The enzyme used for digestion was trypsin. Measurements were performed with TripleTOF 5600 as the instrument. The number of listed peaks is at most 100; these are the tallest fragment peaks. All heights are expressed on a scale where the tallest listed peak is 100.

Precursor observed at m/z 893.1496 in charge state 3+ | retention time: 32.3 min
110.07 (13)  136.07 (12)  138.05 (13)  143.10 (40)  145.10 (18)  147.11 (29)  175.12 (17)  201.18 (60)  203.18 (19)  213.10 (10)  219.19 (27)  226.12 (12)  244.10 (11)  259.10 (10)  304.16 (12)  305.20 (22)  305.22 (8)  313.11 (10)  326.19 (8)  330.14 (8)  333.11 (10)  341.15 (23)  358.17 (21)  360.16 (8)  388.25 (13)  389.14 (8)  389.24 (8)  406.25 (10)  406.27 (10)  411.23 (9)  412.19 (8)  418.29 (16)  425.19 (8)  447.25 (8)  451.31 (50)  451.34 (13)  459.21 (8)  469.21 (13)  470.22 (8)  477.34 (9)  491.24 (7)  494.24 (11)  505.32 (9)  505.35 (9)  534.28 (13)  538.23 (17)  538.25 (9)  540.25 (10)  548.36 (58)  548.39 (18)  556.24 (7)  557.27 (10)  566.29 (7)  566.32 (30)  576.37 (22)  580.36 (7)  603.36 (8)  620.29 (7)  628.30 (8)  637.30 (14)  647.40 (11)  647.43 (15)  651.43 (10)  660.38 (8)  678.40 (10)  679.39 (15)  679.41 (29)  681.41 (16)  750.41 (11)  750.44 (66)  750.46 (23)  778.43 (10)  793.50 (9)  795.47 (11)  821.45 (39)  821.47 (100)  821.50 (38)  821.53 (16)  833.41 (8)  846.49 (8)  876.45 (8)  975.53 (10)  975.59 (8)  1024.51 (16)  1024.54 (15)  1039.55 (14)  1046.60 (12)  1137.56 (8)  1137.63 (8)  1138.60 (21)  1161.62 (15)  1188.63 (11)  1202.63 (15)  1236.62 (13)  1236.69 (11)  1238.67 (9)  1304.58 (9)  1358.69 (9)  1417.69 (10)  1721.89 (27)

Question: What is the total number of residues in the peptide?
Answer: 19 residues.

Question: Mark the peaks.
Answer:
mz,ion
451.31,y1 +K(+304.21)
580.36,y2 +E
681.41,y3 +T
1039.55,y6 +FPN
1202.63,y7 +Y
566.32,b2 +(+304.21)-FN
679.41,b3 +I
750.44,b4 +A
821.47,b5 +A
1046.60,b8 +PGA
1161.62,b9 +D
778.43,y4-NH3
1358.69,b11-H2O
226.12,int(APG)
341.15,int(PGAD)
469.21,int(PGADQ)
556.24,int(PGADQS)
136.07,imm Y

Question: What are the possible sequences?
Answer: (+304.21)-FNIAAPGADQSVYFPNTEK(+304.21)
Estimated probability: 0.99
Another precursor seems to contribute: (+304.21)-TVAAMDMLVPK(+304.21) (2+, m/z 892.50): b3 576.37, b4 647.40, b7 1024.51, y7 1137.63